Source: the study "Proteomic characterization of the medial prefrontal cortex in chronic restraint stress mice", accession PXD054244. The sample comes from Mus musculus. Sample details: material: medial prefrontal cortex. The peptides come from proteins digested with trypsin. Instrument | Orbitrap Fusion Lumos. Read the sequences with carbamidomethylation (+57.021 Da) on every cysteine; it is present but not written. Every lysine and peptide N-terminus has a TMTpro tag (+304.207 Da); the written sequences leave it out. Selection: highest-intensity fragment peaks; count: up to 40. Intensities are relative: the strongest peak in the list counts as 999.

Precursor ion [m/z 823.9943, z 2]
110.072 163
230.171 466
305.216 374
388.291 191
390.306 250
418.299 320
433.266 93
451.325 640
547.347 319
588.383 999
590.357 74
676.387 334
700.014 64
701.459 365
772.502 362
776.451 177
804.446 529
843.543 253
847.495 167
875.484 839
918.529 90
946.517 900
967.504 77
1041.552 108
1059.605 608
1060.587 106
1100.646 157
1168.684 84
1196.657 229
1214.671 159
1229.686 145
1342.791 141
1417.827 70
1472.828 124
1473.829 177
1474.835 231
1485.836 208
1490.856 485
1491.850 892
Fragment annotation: {"y1 +K": 451.33, "y2 +H": 588.38, "y3 +L": 701.46, "y4 +A": 772.50, "y5 +A": 843.54, "y7 +EQ": 1100.65, "y8 +E": 1229.69, "b1 +L": 418.30, "b2 +E": 547.35, "b3 +E": 676.39, "b4 +Q": 804.45, "b5 +A": 875.48, "b6 +A": 946.52, "b7 +L": 1059.61, "b8 +H": 1196.66, "a1": 390.31, "a4": 776.45, "a6": 918.53, "imm(H)": 110.07, "cleaved tag": 305.22}
Leading candidate: LEEQAALHK
Posterior probability: 0.99
PTMs: only the fixed ones
Elemental formula: C61[13C]14H125N15[15N]4O21
Calculated mass: 1645.9649 Da
Mass error: +5.6 ppm
Precursor neutral mass: 1645.974 Da
Order taken from the database: none